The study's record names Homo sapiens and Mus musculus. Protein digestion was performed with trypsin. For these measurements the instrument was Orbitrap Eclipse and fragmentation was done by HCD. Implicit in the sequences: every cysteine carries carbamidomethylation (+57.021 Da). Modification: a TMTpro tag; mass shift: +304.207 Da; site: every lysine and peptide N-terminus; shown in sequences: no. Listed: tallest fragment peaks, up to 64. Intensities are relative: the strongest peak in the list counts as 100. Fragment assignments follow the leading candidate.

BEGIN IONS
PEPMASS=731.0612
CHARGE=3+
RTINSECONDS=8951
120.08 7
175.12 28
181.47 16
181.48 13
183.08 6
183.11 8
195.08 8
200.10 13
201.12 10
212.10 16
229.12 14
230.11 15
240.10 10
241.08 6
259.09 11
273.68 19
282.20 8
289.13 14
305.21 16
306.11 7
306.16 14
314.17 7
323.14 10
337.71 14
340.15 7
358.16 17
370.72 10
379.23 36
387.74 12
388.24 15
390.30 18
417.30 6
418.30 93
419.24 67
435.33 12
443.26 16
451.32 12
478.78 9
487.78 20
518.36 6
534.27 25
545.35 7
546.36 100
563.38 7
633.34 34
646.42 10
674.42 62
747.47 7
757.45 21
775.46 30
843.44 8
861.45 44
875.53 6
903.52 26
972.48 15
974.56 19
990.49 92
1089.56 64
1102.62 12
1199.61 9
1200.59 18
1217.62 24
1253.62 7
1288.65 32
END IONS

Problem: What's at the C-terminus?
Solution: Arginine (R)

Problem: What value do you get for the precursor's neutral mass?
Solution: The expression (m/z − 1.00728) × 3 evaluates to 2190.162 Da.

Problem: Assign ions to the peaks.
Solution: 546.36: b2; 418.30: b1; 990.49: y8; 419.24: y3; 1089.56: y9; 674.42: b3; 861.45: y7; 633.34: y5; 1288.65: y11; 775.46: b4; 175.12: y1; 903.52: b5; 534.27: y4; 1217.62: y10; 757.45: b4-H2O; 974.56: b6; 1200.59: y10-NH3; 390.30: a1; 358.16: internal VEE; 212.10: internal QT-H2O; 305.21: intact tag; 230.11: internal QT; 972.48: y8-H2O; 229.12: internal VE; 289.13: y2-NH3; 306.16: y2; 200.10: internal QA; 1102.62: b7; 259.09: internal EE; 201.12: internal VE-CO; 646.42: a3; 1199.61: y10-H2O; 843.44: y7-H2O; 340.15: internal VEE-H2O; 314.17: internal VVD; 747.47: a4; 518.36: a2; 875.53: a5; 241.08: internal EE-H2O

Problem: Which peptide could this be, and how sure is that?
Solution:
- LQQTQAQVEEVVDIMR - very strong, 99%

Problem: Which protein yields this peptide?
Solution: Vesicle-associated membrane protein 1 (Vamp1, Q62442, Mus musculus), residues 34 to 49.

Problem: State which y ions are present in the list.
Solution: y1, y2, y3, y4, y5, y7, y8, y9, y10 and y11.

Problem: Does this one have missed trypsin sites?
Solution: Count: 0.

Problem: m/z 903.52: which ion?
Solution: You are looking at b5 at m/z 903.52, which corresponds to the first 5 residues (LQQTQ), charge 1+.